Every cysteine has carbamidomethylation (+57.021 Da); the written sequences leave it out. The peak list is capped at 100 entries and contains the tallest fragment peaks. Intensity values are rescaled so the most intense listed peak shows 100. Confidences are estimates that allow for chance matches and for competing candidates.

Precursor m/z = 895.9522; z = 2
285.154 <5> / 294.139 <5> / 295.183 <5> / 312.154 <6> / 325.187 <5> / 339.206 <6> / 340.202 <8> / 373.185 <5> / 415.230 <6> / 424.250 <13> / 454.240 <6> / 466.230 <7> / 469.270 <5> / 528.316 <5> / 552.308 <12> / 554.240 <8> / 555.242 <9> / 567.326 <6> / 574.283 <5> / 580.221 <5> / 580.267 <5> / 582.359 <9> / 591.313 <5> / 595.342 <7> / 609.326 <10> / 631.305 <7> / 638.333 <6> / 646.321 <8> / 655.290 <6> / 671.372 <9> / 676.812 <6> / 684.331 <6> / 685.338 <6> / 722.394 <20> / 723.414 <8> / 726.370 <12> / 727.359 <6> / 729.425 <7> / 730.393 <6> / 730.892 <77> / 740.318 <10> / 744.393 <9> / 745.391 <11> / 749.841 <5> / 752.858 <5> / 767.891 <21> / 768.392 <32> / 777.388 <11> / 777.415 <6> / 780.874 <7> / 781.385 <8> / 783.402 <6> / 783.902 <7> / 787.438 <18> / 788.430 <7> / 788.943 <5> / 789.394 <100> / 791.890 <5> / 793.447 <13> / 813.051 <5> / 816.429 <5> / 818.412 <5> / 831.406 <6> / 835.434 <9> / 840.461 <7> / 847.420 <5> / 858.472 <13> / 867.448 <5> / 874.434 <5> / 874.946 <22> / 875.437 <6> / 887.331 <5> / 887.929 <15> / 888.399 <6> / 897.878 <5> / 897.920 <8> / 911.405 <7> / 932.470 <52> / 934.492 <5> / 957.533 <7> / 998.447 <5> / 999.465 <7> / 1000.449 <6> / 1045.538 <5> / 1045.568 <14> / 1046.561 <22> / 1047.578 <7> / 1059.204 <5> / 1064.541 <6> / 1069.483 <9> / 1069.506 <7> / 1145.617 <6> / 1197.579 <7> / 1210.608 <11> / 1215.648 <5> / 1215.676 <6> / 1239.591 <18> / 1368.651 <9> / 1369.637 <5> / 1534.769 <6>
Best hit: VNPIQGLASK[Carbamyl]WDYEK [0.90]
Modifications: carbamylation on K10 | Chemical formula: C81H123N21O25 | Precursor error: -5.6 ppm | Explained intensity: 23% | Cleavages seen: 9 of 14 | Observed mass: 1789.890 Da | Order not fixed by the main ion series: V1-N2, P3-I4, D12-K15
Fragment annotation:
- 294.139: b3-17
- 325.187: int. NPI
- 424.250: b4
- 552.308: b5
- 554.240: y4
- 591.313: b6-18
- 609.326: b6
- 684.331: y11^2
- 740.318: y5
- 780.874: y13-17^2
- 789.394: y13^2
- 793.447: b8
- 911.405: y6
- 998.447: y7
- 1069.483: y8
- 1239.591: y10

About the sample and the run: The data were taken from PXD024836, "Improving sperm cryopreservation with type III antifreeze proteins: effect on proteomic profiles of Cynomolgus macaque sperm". Conditions of this sample: organism: Macaca fascicularis; material: sperm. Peptides were generated by digestion with trypsin. Data acquired on timsTOF Pro.